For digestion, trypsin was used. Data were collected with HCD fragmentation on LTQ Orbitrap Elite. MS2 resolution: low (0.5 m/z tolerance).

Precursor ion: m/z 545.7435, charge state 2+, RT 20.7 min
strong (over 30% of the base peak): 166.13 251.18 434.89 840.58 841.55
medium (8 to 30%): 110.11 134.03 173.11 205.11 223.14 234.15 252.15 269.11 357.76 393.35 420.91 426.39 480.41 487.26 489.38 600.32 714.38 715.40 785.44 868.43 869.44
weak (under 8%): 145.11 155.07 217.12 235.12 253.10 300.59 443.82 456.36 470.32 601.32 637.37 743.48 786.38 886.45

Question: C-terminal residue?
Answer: D (aspartate).

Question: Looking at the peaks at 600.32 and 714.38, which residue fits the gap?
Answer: The step is 114.06; asparagine (N) has residue mass 114.04 and matches it.

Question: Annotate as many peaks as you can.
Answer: y1 at 134.03, y2 at 205.11, b2 at 253.10, b4 at 487.26, b5 at 600.32, b6 at 714.38, b6^2 at 357.76, b7 at 785.44, b7^2 at 393.35, b8 at 886.45, b8^2 at 443.82, b8-18 at 868.43, b8-18^2 at 434.89, b5 13C at 601.32, b6 13C at 715.40, b7 13C at 786.38

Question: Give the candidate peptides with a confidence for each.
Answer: HDSFINATAD (confidence 99%)